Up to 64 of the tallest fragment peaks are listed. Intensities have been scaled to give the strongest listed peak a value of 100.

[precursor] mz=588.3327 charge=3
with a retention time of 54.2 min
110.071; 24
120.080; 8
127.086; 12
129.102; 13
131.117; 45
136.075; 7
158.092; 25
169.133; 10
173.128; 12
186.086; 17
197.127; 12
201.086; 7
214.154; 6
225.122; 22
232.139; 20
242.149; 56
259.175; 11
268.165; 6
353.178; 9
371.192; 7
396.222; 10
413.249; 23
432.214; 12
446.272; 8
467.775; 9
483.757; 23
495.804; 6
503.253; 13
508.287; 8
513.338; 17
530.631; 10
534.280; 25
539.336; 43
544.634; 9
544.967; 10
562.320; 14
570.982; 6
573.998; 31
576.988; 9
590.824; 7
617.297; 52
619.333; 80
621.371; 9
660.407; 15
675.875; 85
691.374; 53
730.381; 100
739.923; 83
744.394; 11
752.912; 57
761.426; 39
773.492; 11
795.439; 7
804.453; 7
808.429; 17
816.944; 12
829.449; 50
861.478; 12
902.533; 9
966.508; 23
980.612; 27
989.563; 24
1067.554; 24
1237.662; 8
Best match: LQK[Carbamyl]LGITHVLNAAEGR
Confidence: 0.90
Modified residues: carbamylation on K3 | Formula: C76H131N25O23 | Cleavages seen: 12 of 15 | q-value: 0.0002 | Source protein: Dual specificity protein phosphatase 3 (DUSP3, P51452) | Residues: 51-66 | Order not fixed by the main ion series: L1-Q2, A13-E14, G15-R16
Explained peaks:
232.139	y2+
432.214	y4+
503.253	y5+
617.297	y6+
730.381	y7+
829.449	y8+
966.508	y9+
483.757	y9++
1067.554	y10+
534.280	y10++
590.824	y11++
1237.662	y12+
619.333	y12++
675.875	y13++
761.426	y14++
242.149	b2+
413.249	b3+
467.775	b8++
158.092	y1-NH3+
752.912	y14-NH3++
816.944	y15-NH3++
225.122	b2-NH3+
396.222	b3-NH3+
214.154	a2+
186.086	int. NA
201.086	int. AE
110.071	immonium H

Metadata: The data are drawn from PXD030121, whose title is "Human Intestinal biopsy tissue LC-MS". The sample comes from Homo sapiens. Peptides were produced with trypsin as the protease. Spectra were recorded on Orbitrap Exploris 480 using HCD fragmentation.